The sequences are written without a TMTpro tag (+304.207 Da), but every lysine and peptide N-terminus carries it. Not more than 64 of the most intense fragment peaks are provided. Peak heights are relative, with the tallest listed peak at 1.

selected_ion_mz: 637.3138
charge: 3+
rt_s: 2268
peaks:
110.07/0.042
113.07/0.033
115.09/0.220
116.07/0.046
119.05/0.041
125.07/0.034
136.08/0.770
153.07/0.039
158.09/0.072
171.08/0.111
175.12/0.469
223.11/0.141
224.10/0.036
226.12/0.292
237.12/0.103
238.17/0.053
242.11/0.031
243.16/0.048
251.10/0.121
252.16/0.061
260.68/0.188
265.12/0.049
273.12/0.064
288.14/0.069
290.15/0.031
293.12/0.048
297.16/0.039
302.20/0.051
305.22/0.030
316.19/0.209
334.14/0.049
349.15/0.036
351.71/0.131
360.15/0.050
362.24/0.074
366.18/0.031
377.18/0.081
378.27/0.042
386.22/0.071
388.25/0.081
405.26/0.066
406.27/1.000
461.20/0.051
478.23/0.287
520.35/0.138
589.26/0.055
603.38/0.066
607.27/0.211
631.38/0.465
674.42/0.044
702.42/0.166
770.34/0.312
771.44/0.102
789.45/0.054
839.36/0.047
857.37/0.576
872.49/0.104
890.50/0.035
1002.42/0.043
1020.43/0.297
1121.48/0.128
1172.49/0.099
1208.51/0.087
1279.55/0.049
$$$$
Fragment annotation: y1 at 175.12, y2 at 290.15, y3 at 377.18, y4 at 478.23, y5 at 607.27, y6 at 770.34, y7 at 857.37, y8 at 1020.43, y9 at 1121.48, y10 at 1208.51, y11 at 1279.55, b1 at 406.27, b3 at 631.38, b4 at 702.42, b5 at 789.45, b6 at 890.50, y1-17 at 158.09, y2-17 at 273.12, y3-17 at 360.15, y4-17 at 461.20, y5-18 at 589.26, y7-18 at 839.36, y8-18 at 1002.42, b5-18 at 771.44, b6-18 at 872.49, a1 at 378.27, a3 at 603.38, a4 at 674.42, YS-28 internal at 223.11, PQ internal at 226.12, TY-28 internal at 237.12, YS internal at 251.10, TY internal at 265.12, YE internal at 293.12, PQA internal at 297.16, immonium Y at 136.08, tag ion at 305.22
Candidate: TPQASTYSYETSDR
ID confidence: 0.99
Modified residues: only the fixed ones; Molecular formula: C75[13C]7H125N19[15N]2O31; Calculated monoisotopic mass: 1908.9026 Da; Precursor error: +8.9 ppm; Bonds covered: 12 of 13; Source protein: Microtubule-associated protein 1B (Map1b, P14873); Measured neutral mass: 1908.920 Da; Order not fixed by the main ion series: P2-Q3

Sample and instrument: Species: Mus musculus. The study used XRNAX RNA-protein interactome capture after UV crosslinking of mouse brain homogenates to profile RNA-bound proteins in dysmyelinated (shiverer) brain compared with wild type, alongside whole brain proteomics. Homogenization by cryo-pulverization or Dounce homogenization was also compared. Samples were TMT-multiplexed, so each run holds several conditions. Recorded for this sample: material: whole brain. The protease here was trypsin. For these measurements the instrument was Q Exactive HF-X and fragmentation was done by HCD.